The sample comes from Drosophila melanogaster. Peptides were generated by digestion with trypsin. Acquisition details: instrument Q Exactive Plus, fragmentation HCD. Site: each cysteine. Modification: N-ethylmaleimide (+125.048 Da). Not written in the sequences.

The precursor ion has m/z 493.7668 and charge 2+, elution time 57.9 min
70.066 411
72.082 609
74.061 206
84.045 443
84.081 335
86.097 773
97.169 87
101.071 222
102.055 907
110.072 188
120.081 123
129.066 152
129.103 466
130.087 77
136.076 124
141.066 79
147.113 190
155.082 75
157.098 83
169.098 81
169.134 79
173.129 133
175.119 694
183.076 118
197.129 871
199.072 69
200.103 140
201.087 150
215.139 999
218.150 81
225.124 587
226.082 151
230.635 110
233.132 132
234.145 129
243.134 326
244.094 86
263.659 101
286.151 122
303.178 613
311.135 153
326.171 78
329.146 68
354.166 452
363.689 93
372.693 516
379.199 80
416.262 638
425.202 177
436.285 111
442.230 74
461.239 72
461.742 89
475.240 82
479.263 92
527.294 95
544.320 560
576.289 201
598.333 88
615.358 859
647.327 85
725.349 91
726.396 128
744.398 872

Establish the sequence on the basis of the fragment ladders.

The precursor sits at m/z 493.7668 with charge 2+, so the neutral mass is 985.519 Da.

Here is the y series, read from the C-terminus and starting from water plus a proton (19.018):
y1 175.119: +156.101 = R
y2 303.178: +128.059 = Q
y3 416.262: +113.084 = L/I
y4 544.320: +128.058 = Q
y5 615.358: +71.038 = A
y6 744.398: +129.040 = E
Spacing between the final y ion and MH+: 242.13 = possibly E + L/I, or K + N

Partial sequence: [gap 242.13]EAQLQR. Each L may be isoleucine.

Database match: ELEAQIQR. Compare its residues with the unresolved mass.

EL weighs 242.127, for the gap of 242.13.
The whole peptide comes to 985.519 Da, against 985.519 measured.

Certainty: very high, 99%
Peak annotations:
215.139  a2
102.055  a1
744.398  y6
615.358  y5
86.097  imm L/I
175.119  y1
416.262  y3
303.178  y2
225.124  b2-H2O
544.320  y4
354.166  b3-H2O
84.045  imm E-H2O
243.134  b2
101.071  imm Q
425.202  b4-H2O
311.135  internal EAQ-H2O
201.087  internal EA
200.103  internal AQ
726.396  y6-H2O
286.151  y2-NH3
183.076  internal EA-H2O
527.294  y4-NH3
598.333  y5-NH3
442.230  internal LEAQ
329.146  internal EAQ